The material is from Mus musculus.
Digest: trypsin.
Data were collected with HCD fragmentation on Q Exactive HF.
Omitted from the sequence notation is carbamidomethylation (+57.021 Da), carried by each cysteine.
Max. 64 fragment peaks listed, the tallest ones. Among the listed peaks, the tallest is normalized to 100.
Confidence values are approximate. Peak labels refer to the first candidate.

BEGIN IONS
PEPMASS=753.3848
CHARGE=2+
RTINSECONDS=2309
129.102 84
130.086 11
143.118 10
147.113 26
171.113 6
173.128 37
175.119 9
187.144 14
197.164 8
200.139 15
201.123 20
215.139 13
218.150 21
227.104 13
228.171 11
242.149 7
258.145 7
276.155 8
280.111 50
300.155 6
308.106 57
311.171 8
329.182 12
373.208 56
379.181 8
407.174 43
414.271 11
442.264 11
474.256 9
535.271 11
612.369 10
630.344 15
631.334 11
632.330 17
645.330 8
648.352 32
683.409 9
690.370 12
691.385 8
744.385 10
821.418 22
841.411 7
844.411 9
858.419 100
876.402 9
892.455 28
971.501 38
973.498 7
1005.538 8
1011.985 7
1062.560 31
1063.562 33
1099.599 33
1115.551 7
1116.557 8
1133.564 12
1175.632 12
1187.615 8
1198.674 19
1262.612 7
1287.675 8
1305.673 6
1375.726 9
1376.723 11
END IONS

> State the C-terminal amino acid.
Lysine, written K.

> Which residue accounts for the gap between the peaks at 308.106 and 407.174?
The step is 99.068; valine (V) has residue mass 99.068 and matches it.

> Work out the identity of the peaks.
y1 147.113
y2 276.155
y3 373.208
y4 474.256
y6 632.330
y8 858.419
y9 971.501
y10 1099.599
y11 1198.674
b2 308.106
b3 407.174
b4 535.271
b5 648.352
b10 1133.564
y1-H2O 129.102
y1-NH3 130.086
y2-H2O 258.145
b5-H2O 630.344
b10-H2O 1115.551
a2 280.111
a3 379.181
precursor-H2O^2 744.385
int PE 227.104
int VK 228.171
int TTP 300.155
b10-H2O 13C 1116.557

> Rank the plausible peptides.
CFVKLPEGTTPEK, 99%
Likely co-fragmented peptide: KAEIGIAMGSGTAVAK, charge 2, m/z 752.41; its peaks: b2 200.139, y2 218.150, b3 329.182, b4 442.264, b6 612.369, b7 683.409, y9 821.418, y10 892.455, y11 1005.538, y12 1062.560, b13 1187.615, y15 1375.726